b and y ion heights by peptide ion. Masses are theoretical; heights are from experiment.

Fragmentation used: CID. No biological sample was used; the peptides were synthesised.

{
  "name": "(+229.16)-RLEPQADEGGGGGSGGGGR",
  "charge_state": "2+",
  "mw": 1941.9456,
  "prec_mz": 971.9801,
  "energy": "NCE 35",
  "mz": [359.665, 386.271, 388.176, 499.355, 547.258, 604.280, 609.758, 613.322, 628.398, 641.833, 658.285, 661.301, 670.344, 722.806, 725.451, 770.881, 775.344, 799.392, 827.903, 853.509, 856.414, 884.924, 904.387, 924.546, 1019.414, 1039.573, 1090.451, 1168.616, 1218.509, 1225.637, 1315.562, 1444.605, 1453.723, 1540.755, 1557.689, 1597.777, 1768.841],
  "y": [1, 7, 2, 7, 3, 3, 5, 2, 32, 1, 1, 4, 2, 4, 5, 4, 33, 4, 5, 17, 7, 11, 87, 22, 4, 100, 9, 22, 3, 3, 53, 4, 2, 2, 7, 1, 7],
  "ann": ["y10^2", "b1", "y11^2", "b2", "y7", "y8", "y15^2", "b9^2", "b3", "b10^2", "y16^2", "y9", "b11^2", "y17^2", "b4", "b14^2", "y11", "b15^2", "b16^2", "b5", "b17^2", "b18^2", "y12", "b6", "y13", "b7", "y14", "b8", "y15", "b9", "y16", "y17", "b13", "b14", "y18", "b15", "b18"]
}

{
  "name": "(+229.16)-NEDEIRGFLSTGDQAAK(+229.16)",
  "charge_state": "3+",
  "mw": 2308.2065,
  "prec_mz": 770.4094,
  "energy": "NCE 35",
  "mz": [323.708, 344.213, 376.276, 447.313, 460.256, 473.256, 493.759, 503.772, 518.350, 522.270, 560.314, 588.283, 595.804, 633.848, 646.409, 652.346, 662.359, 695.862, 717.325, 740.409, 746.386, 796.952, 818.457, 830.409, 832.410, 861.473, 896.439, 918.986, 919.505, 931.958, 967.476, 983.508, 986.510, 1006.537, 1043.532, 1119.621, 1190.600, 1266.689, 1303.684, 1323.711, 1663.812],
  "y": [1, 4, 21, 18, 2, 19, 11, 1, 14, 4, 2, 54, 3, 7, 72, 9, 3, 8, 74, 17, 16, 92, 12, 8, 100, 28, 16, 11, 19, 23, 14, 7, 4, 18, 2, 4, 1, 1, 3, 7, 3],
  "ann": ["y4^2", "b1", "y1", "y2", "y7^2", "b2", "b6^2", "y8^2", "y3", "b7^2", "y9^2", "b3", "b8^2", "y10^2", "y4", "b9^2", "y11^2", "b10^2", "b4", "y12^2", "b11^2", "y13^2", "y6", "b5", "b13^2", "y14^2", "b14^2", "y15^2", "y7", "b15^2", "b16^2", "y16^2", "b6", "y8", "b7", "y9", "b8", "y10", "b9", "y11", "b13"]
}

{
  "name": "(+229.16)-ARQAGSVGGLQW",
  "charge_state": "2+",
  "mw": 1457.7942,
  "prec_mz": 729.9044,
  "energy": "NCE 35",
  "mz": [301.207, 333.156, 400.732, 450.267, 457.308, 478.777, 507.288, 560.283, 563.830, 585.367, 627.859, 656.404, 659.351, 713.426, 800.458, 899.526, 956.547, 1013.569, 1126.653, 1158.601, 1254.712],
  "y": [2, 3, 3, 5, 3, 7, 27, 2, 39, 2, 100, 6, 1, 4, 6, 15, 7, 11, 29, 3, 6],
  "ann": ["b1", "y2", "b6^2", "b7^2", "b2", "b8^2", "b9^2", "y5", "b10^2", "b3", "b11^2", "b4", "y6", "b5", "b6", "b7", "b8", "b9", "b10", "y11", "b11"]
}

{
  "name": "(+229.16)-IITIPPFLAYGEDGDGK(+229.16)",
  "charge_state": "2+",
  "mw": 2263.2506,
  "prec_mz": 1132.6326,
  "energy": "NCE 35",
  "mz": [343.254, 376.276, 433.297, 456.338, 557.386, 605.346, 670.470, 720.373, 797.901, 906.437, 1069.500, 1140.537, 1195.765, 1253.621, 1358.828, 1400.690, 1497.742, 1544.893, 1594.795, 1659.920, 1707.879, 1808.927, 1831.968, 1888.989, 1922.011],
  "y": [5, 1, 13, 10, 25, 12, 39, 2, 13, 4, 3, 2, 1, 2, 2, 3, 4, 1, 100, 9, 3, 4, 7, 1, 3],
  "ann": ["b1", "y1", "y2", "b2", "b3", "y4", "b4", "y5", "y13^2", "y7", "y8", "y9", "b9", "y10", "b10", "y11", "y12", "b12", "y13", "b13", "y14", "y15", "b15", "b16", "y16"]
}